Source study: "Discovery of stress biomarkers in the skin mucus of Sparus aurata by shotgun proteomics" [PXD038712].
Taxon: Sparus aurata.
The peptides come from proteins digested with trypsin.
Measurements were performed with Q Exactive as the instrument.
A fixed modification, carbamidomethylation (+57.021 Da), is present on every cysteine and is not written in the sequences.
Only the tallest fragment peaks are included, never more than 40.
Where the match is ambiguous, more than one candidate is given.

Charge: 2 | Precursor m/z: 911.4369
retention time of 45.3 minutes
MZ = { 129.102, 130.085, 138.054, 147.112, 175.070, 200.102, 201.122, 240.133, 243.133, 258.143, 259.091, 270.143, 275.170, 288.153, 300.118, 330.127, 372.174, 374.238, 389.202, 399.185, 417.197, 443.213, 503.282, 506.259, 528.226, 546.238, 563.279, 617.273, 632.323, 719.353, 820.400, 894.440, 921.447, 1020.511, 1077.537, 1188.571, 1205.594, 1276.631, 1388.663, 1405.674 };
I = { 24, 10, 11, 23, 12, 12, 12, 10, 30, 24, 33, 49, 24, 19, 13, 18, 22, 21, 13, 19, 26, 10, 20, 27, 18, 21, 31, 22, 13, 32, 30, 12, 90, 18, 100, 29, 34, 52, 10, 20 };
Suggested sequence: SSLEEAQGVTTSEEVQK (confidence 99%)
Molecular formula: C74H124N20O33 | Matched intensity: 89% | Cleavages seen: 15 of 16 | Protein match: GRIP and coiled-coil domain containing 2 (GCC2, A0A671X7U7) | Protein's organism: Sparus aurata | Observed mass: 1820.859 Da | Order not fixed by the main ion series: none
Marked peaks: 147.11 y1; 275.17 y2; 374.24 y3; 503.28 y4; 632.32 y5; 719.35 y6; 820.40 y7; 921.45 y8; 1020.51 y9; 1077.54 y10; 1205.59 y11; 1276.63 y12; 1405.67 y13; 175.07 b2; 288.15 b3; 417.20 b4; 546.24 b5; 617.27 b6; 129.10 y1-H2O; 130.09 y1-NH3; 258.14 y2-NH3; 1188.57 y11-NH3; 270.14 b3-H2O; 399.19 b4-H2O; 528.23 b5-H2O; 389.20 a4; 200.10 internal-AQ; 201.12 internal-SL; 243.13 internal-LE; 259.09 internal-EE; 330.13 internal-EEA; 372.17 internal-LEE; 443.21 internal-LEEA